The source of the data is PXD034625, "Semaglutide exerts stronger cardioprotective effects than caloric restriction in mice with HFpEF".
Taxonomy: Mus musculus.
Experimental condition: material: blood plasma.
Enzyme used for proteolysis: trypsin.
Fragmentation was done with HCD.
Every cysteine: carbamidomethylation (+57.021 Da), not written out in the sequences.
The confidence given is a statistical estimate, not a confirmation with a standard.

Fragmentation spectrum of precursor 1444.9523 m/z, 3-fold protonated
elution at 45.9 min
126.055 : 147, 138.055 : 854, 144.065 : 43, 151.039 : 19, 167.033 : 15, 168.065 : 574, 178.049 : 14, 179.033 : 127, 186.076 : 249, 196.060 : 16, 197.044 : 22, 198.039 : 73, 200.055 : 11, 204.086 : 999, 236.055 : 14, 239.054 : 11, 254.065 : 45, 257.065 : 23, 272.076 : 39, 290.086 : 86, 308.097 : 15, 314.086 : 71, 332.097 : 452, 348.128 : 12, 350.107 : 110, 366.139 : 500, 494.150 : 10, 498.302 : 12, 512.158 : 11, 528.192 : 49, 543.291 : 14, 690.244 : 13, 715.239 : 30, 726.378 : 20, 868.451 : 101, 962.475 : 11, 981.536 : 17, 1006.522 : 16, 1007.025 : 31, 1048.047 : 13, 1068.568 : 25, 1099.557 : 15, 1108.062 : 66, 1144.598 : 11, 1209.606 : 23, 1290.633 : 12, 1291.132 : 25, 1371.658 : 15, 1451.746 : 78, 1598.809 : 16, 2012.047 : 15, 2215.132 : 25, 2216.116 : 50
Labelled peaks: 138.055 -> oxonium HexNAc fragment, 144.065 -> oxonium HexNAc fragment, 168.065 -> oxonium HexNAc-2H2O, 186.076 -> oxonium HexNAc-H2O, 204.086 -> oxonium HexNAc, 366.139 -> oxonium HexHexNAc, 498.302 -> y4, 528.192 -> oxonium Hex2HexNAc, 543.291 -> b5-H2O, 726.378 -> y14++, 868.451 -> y8, 981.536 -> y9, 1006.522 -> Y0++, 1007.025 -> Y0++ 13C, 1068.568 -> y10, 1108.062 -> Y1++, 1144.598 -> b11, 1209.606 -> Y2++, 1290.633 -> Y3++, 1291.132 -> Y3++ 13C, 1371.658 -> Y4++, 1451.746 -> y14, 1598.809 -> y15, 2012.047 -> Y0, 2215.132 -> Y1
Best hit: VNLSFPSAQSLPASDTHLK carrying about 2320 Da of N-glycan of unsettled composition, taking the precursor as the M+1 isotope peak
Confidence: 90%
Other contenders: none close
Neutral mass: 4331.835 Da